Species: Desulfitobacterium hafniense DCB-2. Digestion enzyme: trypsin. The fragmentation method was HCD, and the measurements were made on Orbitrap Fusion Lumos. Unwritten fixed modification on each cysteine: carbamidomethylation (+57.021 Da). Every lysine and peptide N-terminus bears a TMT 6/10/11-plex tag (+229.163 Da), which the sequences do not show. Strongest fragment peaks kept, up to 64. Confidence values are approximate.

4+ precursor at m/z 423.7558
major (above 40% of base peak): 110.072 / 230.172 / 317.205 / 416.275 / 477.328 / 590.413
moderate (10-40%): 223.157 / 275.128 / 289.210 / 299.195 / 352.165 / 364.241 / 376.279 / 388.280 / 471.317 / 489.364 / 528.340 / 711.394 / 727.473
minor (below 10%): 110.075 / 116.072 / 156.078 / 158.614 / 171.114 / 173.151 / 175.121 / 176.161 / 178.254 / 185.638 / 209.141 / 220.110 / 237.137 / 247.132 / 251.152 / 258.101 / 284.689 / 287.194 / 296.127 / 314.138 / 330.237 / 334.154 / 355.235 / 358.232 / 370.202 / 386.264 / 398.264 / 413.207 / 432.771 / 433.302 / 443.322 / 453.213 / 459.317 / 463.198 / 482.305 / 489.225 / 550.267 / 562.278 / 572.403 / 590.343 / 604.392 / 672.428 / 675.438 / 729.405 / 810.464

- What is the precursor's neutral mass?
  It comes to 1690.994 Da, via (m/z − 1.00728) × 4.

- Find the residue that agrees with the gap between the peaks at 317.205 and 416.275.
  The gap amounts to 99.070; the matching residue is valine (V) at residue mass 99.068.

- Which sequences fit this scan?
  SVPTDVHHLTK
Estimated confidence: very strong, 99%

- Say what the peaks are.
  {"110.07": "imm H", "209.14": "internal VH-CO", "223.16": "internal HL-CO", "230.17": "tag ion", "237.14": "internal VH", "247.13": "internal HH-CO", "251.15": "internal HL", "275.13": "internal HH", "287.19": "y3-NH3^2+", "289.21": "a1", "296.13": "internal PTD-H2O", "314.14": "internal PTD", "317.21": "b1", "352.17": "internal DVH", "355.24": "y4-H2O^2+", "364.24": "y4^2+", "376.28": "y1", "388.28": "a2", "398.26": "b2-H2O", "413.21": "internal VPTD", "416.28": "b2", "432.77": "y5^2+", "453.21": "internal TDVH", "459.32": "y2-H2O", "477.33": "y2", "482.31": "y6^2+", "489.23": "internal DVHH", "550.27": "internal PTDVH", "572.40": "y3-H2O", "590.34": "y8^2+", "590.41": "y3", "711.39": "b5-H2O", "727.47": "y4", "729.41": "b5", "810.46": "b6-H2O"}

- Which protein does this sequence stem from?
  DNA-directed RNA polymerase subunit beta (rpoB, B8G1V8), residues 280 to 290.